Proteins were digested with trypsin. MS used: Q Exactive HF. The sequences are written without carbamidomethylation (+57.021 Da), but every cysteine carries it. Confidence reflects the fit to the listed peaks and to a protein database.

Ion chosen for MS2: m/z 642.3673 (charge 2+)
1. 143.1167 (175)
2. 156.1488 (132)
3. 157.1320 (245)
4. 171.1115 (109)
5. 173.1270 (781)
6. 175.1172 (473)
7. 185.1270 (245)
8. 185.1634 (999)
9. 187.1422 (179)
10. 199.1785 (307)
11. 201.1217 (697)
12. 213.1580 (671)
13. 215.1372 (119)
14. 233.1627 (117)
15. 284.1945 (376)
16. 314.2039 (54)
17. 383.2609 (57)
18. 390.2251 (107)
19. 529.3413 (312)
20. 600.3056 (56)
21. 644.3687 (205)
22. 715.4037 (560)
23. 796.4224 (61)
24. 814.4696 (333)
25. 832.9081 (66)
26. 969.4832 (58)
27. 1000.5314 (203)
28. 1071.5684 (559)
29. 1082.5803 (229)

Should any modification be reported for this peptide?
No, none to report.

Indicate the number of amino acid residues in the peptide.
It contains 13 residues.

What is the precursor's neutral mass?
1282.720 Da, from (m/z − 1.00728) × 2.

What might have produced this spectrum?
#1 VIADAVADGLLAR - very strong

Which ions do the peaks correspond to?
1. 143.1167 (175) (int. AV-CO)
2. 156.1488 (132) (?)
3. 157.1320 (245) (int. IA-CO)
4. 171.1115 (109) (int. AV)
5. 173.1270 (781) (?)
6. 175.1172 (473) (y1)
7. 185.1270 (245) (int. IA)
8. 185.1634 (999) (a2)
9. 187.1422 (179) (?)
10. 199.1785 (307) (?)
11. 201.1217 (697) (?)
12. 213.1580 (671) (b2)
13. 215.1372 (119) (?)
14. 233.1627 (117) (?)
15. 284.1945 (376) (b3)
16. 314.2039 (54) (?)
17. 383.2609 (57) (?)
18. 390.2251 (107) (?)
19. 529.3413 (312) (y5)
20. 600.3056 (56) (?)
21. 644.3687 (205) (y6)
22. 715.4037 (560) (y7)
23. 796.4224 (61) (?)
24. 814.4696 (333) (y8)
25. 832.9081 (66) (?)
26. 969.4832 (58) (?)
27. 1000.5314 (203) (y10)
28. 1071.5684 (559) (y11)
29. 1082.5803 (229) (?)